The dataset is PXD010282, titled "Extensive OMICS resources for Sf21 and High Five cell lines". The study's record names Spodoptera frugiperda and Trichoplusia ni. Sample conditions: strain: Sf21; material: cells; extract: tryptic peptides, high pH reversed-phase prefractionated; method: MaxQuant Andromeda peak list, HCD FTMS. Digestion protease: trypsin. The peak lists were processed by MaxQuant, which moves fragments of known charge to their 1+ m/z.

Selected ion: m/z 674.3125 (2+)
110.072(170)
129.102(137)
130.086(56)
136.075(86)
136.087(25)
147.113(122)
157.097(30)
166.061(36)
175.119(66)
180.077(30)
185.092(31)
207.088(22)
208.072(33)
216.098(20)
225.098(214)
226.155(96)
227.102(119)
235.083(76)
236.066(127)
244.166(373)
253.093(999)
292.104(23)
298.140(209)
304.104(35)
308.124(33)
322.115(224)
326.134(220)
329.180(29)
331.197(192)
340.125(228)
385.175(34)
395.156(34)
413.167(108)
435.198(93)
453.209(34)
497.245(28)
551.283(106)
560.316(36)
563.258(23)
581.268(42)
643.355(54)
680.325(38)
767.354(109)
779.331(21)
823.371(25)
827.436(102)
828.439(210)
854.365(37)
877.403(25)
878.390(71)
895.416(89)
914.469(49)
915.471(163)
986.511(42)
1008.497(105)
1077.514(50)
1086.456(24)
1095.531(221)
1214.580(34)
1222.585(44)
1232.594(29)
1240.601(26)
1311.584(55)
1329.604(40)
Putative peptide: DHSIQSEGYSPK (prob. 99%)
Mods: none
Molecular formula: C57H86N16O22
Calculated monoisotopic mass: 1346.6103 Da
Precursor mass error: +0.1 ppm
Backbone bonds with an ion: 11 of 11
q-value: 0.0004
Species: Spodoptera frugiperda
Precursor neutral mass: 1346.610 Da
Residues the ladder does not order: none
Fragment annotation: 110.072 immonium H, 129.102 y1-H2O, 130.086 y1-NH3, 136.075 immonium Y, 147.113 y1, 157.097 internal-SP-CO, 185.092 internal-SP, 216.098 internal-QS, 225.098 a2, 226.155 y2-H2O, 235.083 b2-H2O, 244.166 y2, 253.093 b2, 308.124 internal-GYS, 322.115 b3-H2O, 329.180 internal-SIQ, 331.197 y3, 340.125 b3, 435.198 b4-H2O, 453.209 b4, 551.283 y5, 563.258 b5-H2O, 581.268 b5, 680.325 y6, 767.354 y7, 779.331 b7-H2O, 854.365 b8, 877.403 y8-H2O, 878.390 y8-NH3, 895.416 y8, 1008.497 y9, 1077.514 y10-H2O, 1086.456 b10-H2O, 1095.531 y10, 1214.580 y11-H2O, 1232.594 y11